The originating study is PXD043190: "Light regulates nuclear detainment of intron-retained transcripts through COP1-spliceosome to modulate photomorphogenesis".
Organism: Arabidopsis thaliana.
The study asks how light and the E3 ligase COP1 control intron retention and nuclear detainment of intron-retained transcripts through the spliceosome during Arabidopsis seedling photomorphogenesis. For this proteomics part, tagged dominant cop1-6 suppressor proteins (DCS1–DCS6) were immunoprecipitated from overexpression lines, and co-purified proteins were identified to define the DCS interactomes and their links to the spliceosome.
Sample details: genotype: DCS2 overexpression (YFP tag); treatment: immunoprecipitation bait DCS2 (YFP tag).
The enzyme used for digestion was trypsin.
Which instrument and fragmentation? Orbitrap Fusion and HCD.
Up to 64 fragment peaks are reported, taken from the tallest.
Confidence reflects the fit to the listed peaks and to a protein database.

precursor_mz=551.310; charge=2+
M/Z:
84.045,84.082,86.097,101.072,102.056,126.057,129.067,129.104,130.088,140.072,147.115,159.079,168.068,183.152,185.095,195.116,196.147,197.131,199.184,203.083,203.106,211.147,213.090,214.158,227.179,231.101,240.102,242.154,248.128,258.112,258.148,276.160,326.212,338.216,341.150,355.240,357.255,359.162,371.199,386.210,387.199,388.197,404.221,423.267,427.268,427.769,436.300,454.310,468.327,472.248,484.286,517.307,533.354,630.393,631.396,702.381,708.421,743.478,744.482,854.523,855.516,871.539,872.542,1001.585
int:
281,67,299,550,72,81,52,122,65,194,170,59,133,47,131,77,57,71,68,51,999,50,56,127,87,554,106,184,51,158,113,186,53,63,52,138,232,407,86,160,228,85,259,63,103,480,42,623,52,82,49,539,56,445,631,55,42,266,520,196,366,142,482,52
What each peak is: 147.115 is y1+, 276.160 is y2+, 404.221 is y3+, 517.307 is y4+, 630.393 is y5+, 743.478 is y6+, 871.539 is y7+, 231.101 is b2+, 359.162 is b3+, 472.248 is b4+, 129.104 is y1-H2O+, 130.088 is y1-NH3+, 258.148 is y2-H2O+, 386.210 is y3-H2O+, 427.268 is y7-H2O++, 213.090 is b2-H2O+, 341.150 is b3-H2O+, 203.106 is a2+, 355.240 is QII internal, 371.199 is EQI internal, 468.327 is QIIL internal, 484.286 is EQII internal, 84.045 is Imm-E-H2O, 84.082 is Imm-K-NH3, 86.097 is Imm-L/I, 101.072 is Imm-Q, 102.056 is Imm-E
Potential peptides:
- TEQIILQEK [0.99]
Theoretical neutral mass: 1100.6077 Da
Explained intensity: 51%
Taxon: Arabidopsis thaliana
Observed mass: 1100.605 Da
Order not fixed by the main ion series: T1-E2